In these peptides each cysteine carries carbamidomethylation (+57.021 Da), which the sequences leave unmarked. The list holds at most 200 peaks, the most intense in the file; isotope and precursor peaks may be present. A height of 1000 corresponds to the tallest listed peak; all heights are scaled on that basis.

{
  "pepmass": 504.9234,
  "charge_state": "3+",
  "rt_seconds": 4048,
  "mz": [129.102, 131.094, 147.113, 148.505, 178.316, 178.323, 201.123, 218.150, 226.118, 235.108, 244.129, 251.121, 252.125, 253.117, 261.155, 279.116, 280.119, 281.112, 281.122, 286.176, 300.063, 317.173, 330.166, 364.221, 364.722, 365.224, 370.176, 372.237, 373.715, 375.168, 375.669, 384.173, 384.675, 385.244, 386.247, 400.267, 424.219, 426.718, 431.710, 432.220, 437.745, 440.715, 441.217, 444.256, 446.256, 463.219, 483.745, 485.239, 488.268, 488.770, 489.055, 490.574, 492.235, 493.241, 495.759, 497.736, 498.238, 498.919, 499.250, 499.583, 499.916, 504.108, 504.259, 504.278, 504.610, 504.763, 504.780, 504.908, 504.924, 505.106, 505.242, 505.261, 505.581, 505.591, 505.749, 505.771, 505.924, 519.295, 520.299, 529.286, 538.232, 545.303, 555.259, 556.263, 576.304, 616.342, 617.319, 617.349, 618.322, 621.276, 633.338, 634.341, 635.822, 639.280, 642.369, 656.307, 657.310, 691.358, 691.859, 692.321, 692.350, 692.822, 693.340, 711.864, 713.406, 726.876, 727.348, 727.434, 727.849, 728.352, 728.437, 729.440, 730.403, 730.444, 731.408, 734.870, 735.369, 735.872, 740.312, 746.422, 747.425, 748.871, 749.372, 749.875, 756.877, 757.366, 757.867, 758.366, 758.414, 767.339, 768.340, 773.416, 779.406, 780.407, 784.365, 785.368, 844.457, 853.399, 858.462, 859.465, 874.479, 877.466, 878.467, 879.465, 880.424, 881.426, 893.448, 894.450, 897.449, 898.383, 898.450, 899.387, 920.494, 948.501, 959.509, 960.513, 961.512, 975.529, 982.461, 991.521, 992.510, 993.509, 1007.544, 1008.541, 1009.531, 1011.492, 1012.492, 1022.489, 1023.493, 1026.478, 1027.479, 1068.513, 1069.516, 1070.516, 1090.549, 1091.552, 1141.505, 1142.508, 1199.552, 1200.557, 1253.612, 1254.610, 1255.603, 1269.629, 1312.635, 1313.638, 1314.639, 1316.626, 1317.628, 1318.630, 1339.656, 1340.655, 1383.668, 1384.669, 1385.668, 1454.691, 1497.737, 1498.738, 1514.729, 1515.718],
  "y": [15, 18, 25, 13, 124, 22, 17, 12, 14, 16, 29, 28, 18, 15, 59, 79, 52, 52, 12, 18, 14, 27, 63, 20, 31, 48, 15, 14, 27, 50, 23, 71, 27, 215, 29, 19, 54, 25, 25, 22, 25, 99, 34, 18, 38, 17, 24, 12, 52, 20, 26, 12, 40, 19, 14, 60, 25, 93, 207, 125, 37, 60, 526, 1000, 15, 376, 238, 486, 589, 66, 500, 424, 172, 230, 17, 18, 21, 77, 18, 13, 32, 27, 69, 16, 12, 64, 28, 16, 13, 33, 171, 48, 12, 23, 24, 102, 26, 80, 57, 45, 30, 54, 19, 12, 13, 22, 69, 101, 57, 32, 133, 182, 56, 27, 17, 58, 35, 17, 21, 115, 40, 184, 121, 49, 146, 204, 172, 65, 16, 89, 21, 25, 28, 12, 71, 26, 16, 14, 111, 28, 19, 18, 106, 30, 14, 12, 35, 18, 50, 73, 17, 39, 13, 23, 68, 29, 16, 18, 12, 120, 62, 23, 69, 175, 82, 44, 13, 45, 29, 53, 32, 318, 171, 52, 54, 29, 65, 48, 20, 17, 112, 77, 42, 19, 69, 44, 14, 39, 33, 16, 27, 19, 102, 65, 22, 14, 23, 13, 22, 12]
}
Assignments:
* 129.102 = y1-H2O+
* 131.094 = z1+
* 147.113 = y1+
* 201.123 = y2-NH3+
* 218.150 = y2+
* 226.118 = b2-H2O+
* 244.129 = b2+
* 261.155 = c2+
* 317.173 = y6++
* 373.715 = y7++
* 375.168 = b6-H2O++
* 375.669 = b6-H2O++ isotope
* 384.173 = b6++
* 384.675 = b6++ isotope
* 424.219 = c3+
* 431.710 = b7-H2O++
* 437.745 = y8++
* 440.715 = b7++
* 441.217 = b7++ isotope
* 446.256 = z4+
* 488.268 = y9++
* 488.770 = y9++ isotope
* 497.736 = b8++
* 498.238 = b8++ isotope
* 498.919 = precursor-H2O+++
* 499.250 = precursor-NH3+++
* 499.583 = precursor-NH3+++ isotope
* 499.916 = precursor-NH3+++ 2nd isotope
* 504.924 = precursor+++
* 505.261 = precursor+++ isotope
* 505.591 = precursor+++ 2nd isotope
* 505.924 = precursor+++ 3rd isotope
* 519.295 = y5+
* 520.299 = y5+ isotope
* 538.232 = b4+
* 555.259 = c4+
* 556.263 = c4+ isotope
* 617.319 = z6+
* 618.322 = z6+ isotope
* 633.338 = y6+
* 634.341 = y6+ isotope
* 639.280 = b5+
* 656.307 = c5+
* 657.310 = c5+ isotope
* 691.358 = z12++
* 691.859 = z12++ isotope
* 731.408 = z7+H+
* 746.422 = y7+
* 747.425 = y7+ isotope
* 756.877 = precursor++
* 767.339 = b6+
* 768.340 = b6+ isotope
* 784.365 = c6+
* 785.368 = c6+ isotope
* 858.462 = z8+
* 859.465 = z8+H+
* 874.479 = y8+
* 880.424 = b7+
* 881.426 = b7+ isotope
* 897.449 = c7+
* 898.450 = c7+ isotope
* 959.509 = z9+
* 960.513 = z9+H+
* 961.512 = z9+H+ isotope
* 975.529 = y9+
* 1011.492 = c8+
* 1012.492 = c8+ isotope
* 1068.513 = c9+
* 1069.516 = c9+ isotope
* 1070.516 = c9+ 2nd isotope
* 1090.549 = z10+
* 1091.552 = z10+H+
* 1199.552 = c10+
* 1200.557 = c10+ isotope
* 1253.612 = z11+
* 1254.610 = z11+ isotope
* 1255.603 = z11+ 2nd isotope
* 1269.629 = y11+
* 1312.635 = c11+
* 1313.638 = c11+ isotope
* 1314.639 = c11+ 2nd isotope
* 1383.668 = c12+
* 1384.669 = c12+ isotope
* 1385.668 = c12+ 2nd isotope
Ranked matches:
1. DKYMTQLNGMIAK (very strong)
Precursor mass error: +0.5 ppm; Matched intensity: 41%; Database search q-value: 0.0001

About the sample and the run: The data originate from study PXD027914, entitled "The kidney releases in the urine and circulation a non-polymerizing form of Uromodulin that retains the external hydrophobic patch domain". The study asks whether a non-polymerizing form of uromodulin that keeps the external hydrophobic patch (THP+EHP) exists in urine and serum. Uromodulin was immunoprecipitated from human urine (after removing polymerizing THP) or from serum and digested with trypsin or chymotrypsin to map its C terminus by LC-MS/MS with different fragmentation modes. Recorded for this sample: organism: Homo sapiens; method: Orbitrap Fusion Lumos, trypsin digest, EThcD. Protein cleavage by trypsin. Fragmentation by EThcD.